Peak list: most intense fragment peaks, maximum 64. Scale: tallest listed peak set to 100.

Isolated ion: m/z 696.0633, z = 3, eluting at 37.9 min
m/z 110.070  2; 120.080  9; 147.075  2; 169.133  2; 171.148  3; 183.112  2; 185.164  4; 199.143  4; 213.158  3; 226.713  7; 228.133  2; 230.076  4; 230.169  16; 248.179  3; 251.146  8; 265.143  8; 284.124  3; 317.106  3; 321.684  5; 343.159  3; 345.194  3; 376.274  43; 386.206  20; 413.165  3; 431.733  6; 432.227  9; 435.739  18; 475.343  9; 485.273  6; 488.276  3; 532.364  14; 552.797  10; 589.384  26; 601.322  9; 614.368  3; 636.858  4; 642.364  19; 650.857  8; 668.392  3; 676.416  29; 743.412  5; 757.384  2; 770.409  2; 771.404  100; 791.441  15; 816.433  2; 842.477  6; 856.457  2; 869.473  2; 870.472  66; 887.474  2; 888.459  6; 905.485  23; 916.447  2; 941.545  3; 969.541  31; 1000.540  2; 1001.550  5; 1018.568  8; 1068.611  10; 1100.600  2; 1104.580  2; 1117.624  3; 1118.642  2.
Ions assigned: {"VV-CO internal": 171.148, "VL-CO internal": 185.164, "VV internal": 199.143, "VL internal": 213.158, "LN internal": 228.133, "ND internal": 230.076, "intact tag": 230.169, "NDS internal": 317.106, "LND internal": 343.159, "b1": 345.194, "y1": 376.274, "b2": 432.227, "y2": 475.343, "y3": 532.364, "y4": 589.384, "a4": 614.368, "b4": 642.364, "y5": 676.416, "a5": 743.412, "b5": 771.404, "y6": 791.441, "a6": 842.477, "b6": 870.472, "y7-H2O": 887.474, "y7-NH3": 888.459, "y7": 905.485, "a7": 941.545, "b7": 969.541, "y8-NH3": 1001.550, "y8": 1018.568, "b8": 1068.611, "y9-NH3": 1100.600}
Putative IDs: {"[+229.1629]-DSPLEVVVLNDSGGVK[+229.1629]": "99%"}
Molecular formula: C86[13C]8H158N20[15N]2O30; Calculated mass: 2085.1723 Da; Mass error: -2.0 ppm; Explained intensity: 75%; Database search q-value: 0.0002; Stretches of unproven order: P3-L4

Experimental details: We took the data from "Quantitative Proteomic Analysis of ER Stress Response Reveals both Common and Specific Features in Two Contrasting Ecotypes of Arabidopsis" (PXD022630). The specimen is from Arabidopsis thaliana. Conditions of this sample: material: whole seedlings. Enzyme used for proteolysis: trypsin. Note that the data were acquired on Q Exactive with HCD fragmentation.